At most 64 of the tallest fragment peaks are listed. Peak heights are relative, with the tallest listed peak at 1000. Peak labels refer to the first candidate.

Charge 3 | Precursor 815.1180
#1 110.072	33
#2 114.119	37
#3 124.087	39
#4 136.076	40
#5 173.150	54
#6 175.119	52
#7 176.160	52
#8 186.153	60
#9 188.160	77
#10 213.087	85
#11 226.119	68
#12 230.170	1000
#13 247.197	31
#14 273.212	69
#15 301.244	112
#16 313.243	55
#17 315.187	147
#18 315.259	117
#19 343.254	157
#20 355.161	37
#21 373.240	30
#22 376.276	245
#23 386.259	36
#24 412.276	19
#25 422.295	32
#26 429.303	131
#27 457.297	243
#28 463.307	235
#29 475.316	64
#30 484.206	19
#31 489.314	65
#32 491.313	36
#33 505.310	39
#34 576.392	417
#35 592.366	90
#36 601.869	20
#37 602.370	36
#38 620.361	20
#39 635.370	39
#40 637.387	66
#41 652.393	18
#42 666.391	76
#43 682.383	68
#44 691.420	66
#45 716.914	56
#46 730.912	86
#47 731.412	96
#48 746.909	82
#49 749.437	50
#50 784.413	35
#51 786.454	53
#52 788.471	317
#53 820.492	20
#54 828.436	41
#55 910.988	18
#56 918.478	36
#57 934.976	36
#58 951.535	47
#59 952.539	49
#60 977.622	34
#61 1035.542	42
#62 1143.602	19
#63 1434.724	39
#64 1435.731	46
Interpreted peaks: none made
Potential peptides: not identified

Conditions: Sample species: Mus musculus. The sample: strain: C57BL/6 background; material: tibialis anterior muscle; health: mixed: healthy and Duchenne muscular dystrophy models; multiplexed genotypes: wild type, mdx, mdx52 (3 mice each); fraction: IEF fraction 67. Protease: trypsin. Spectra were acquired by HCD fragmentation; the instrument was Q Exactive.